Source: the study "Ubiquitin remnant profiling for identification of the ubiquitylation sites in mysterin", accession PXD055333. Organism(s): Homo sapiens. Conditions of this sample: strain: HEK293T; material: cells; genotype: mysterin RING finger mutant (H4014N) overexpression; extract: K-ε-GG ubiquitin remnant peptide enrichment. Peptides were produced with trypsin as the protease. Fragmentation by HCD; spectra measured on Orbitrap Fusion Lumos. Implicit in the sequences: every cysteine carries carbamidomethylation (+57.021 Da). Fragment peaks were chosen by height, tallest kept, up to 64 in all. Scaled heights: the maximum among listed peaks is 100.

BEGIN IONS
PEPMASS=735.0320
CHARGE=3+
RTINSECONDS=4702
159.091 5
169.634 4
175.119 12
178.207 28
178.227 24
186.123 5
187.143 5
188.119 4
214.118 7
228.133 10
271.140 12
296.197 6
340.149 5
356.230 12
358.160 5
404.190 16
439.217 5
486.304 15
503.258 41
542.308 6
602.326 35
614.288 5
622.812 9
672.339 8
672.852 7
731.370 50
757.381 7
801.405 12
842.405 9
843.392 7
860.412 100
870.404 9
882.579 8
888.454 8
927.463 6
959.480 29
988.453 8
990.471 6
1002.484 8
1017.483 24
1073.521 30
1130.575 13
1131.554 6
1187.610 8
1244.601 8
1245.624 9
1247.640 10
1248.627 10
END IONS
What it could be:
- LK(+114.04)WMQSELNVEEVVNDR, probability 99%
Mods: a diglycine remnant of ubiquitin on K2
Formula: C94H151N27O32S
Theoretical neutral mass: 2202.0739 Da
Error: +0.1 ppm
Species: Homo sapiens
Measured neutral mass: 2202.074 Da
Stretches of unproven order: L1-K2, M4-Q5, N15-D16
Fragment ions:
175.12 → y1
404.19 → y3
503.26 → y4
602.33 → y5
731.37 → y6
860.41 → y7
959.48 → y8
1073.52 → y9
356.23 → b2
542.31 → b3
801.41 → b5
888.45 → b6
1017.48 → b7
1130.58 → b8
1244.60 → b9
622.81 → b9²⁺
672.34 → b10²⁺
842.41 → y7-H2O
843.39 → y7-NH3
614.29 → b9-NH3²⁺
186.12 → NV-CO internal
214.12 → NV internal
228.13 → LN internal
340.15 → VEE-H2O internal
358.16 → VEE internal
159.09 → imm W